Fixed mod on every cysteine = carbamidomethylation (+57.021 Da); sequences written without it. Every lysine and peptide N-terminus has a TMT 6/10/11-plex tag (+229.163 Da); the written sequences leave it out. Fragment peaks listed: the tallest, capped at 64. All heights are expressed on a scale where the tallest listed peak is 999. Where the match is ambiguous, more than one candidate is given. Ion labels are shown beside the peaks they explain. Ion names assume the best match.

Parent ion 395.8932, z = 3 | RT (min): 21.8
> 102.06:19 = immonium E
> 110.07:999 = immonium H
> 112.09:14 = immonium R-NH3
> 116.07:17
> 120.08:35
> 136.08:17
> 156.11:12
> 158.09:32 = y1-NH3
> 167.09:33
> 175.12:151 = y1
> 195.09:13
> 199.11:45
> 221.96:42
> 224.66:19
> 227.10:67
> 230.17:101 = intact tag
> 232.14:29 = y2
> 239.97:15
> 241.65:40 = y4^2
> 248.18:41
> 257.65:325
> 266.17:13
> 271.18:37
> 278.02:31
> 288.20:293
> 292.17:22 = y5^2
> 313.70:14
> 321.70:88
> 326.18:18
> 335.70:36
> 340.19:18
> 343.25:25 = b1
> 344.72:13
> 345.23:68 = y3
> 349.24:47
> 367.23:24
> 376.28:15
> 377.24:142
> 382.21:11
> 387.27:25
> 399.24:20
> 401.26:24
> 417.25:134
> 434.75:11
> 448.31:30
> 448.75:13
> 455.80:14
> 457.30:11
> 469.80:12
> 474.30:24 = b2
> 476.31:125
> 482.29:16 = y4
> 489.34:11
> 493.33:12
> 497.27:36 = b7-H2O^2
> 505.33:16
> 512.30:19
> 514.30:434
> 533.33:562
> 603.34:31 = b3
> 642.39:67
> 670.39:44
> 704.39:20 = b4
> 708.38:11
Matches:
  IMETHLGR: 90%
Molecular formula: C48[13C]4H89N14[15N]O14S
Theoretical neutral mass: 1184.6539 Da
Share of listed intensity explained: 35%
Bonds covered: 7 of 7
Protein: DNA-directed RNA polymerase subunit beta (rpoB, A0ABX6NLD5)
Taxon: Oceanidesulfovibrio marinus
Peptide ends: one end was not made by the enzyme

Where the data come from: The sample was obtained from Oceanidesulfovibrio marinus. Digestion: trypsin. Setup: Q Exactive Plus, HCD.